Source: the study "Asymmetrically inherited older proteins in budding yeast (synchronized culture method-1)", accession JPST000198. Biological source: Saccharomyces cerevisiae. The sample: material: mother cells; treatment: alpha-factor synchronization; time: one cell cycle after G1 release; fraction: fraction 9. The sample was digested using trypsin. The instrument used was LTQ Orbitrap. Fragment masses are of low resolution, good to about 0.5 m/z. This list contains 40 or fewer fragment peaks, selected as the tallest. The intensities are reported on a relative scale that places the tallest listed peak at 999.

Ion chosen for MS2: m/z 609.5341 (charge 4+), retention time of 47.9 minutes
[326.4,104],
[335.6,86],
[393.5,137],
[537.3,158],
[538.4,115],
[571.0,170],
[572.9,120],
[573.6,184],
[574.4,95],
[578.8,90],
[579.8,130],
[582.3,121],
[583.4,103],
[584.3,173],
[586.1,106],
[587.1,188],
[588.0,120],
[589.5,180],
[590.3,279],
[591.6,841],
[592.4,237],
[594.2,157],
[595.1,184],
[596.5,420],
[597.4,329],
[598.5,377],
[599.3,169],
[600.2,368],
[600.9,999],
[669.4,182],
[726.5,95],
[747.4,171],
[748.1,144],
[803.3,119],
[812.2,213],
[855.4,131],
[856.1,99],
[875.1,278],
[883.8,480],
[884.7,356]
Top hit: RPVASSAGSENNDHLDDMNHLR
Confidence in the match: probable, 90%
Molecular formula: C97H155N35O37S
Calculated monoisotopic mass: 2434.1044 Da
Mass error: +1.2 ppm
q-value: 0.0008
Protein: Protein IVY1 (IVY1, Q04934)
Position in protein: 51-72
Species: Saccharomyces cerevisiae
Stretches of unproven order: R1-S6, D13-R22
Peaks accounted for:
m/z 586.1: b12++
m/z 598.5: b6
m/z 599.3: b6 isotope
m/z 669.4: b7
m/z 726.5: b8
m/z 747.4: y12++
m/z 812.2: y13++
m/z 855.4: y14++
m/z 883.8: y15++ or b17++